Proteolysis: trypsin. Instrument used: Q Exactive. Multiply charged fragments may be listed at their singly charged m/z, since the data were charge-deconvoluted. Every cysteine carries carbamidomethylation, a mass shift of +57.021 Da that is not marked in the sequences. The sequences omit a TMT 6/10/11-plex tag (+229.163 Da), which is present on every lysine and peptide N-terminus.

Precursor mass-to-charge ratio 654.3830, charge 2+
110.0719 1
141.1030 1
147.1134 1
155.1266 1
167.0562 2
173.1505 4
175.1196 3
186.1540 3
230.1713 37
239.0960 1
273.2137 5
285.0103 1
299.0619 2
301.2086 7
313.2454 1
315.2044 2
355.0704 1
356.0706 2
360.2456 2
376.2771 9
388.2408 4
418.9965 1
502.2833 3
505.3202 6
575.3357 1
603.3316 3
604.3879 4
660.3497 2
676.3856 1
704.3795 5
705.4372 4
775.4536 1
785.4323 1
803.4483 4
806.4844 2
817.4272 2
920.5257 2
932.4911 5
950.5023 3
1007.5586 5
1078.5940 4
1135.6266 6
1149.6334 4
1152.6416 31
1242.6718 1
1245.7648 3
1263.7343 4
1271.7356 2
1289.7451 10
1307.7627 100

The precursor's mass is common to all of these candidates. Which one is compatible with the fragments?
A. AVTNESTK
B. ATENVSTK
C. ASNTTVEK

C
How many b and y ions does each candidate match? 4 for A, 4 for B and 14 for C.

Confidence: 0.99
Fragment assignments: y1 = 376.2771, y2 = 505.3202, y3 = 604.3879, y4 = 705.4372, y5 = 806.4844, y6 = 920.5257, y7 = 1007.5586, b1 = 301.2086, b2 = 388.2408, b3 = 502.2833, b4 = 603.3316, b5 = 704.3795, b6 = 803.4483, b7 = 932.4911, b6-18 = 785.4323, a1 = 273.2137, a2 = 360.2456, a4 = 575.3357, a5 = 676.3856, a6 = 775.4536, parent = 1307.7627, whole tag = 230.1713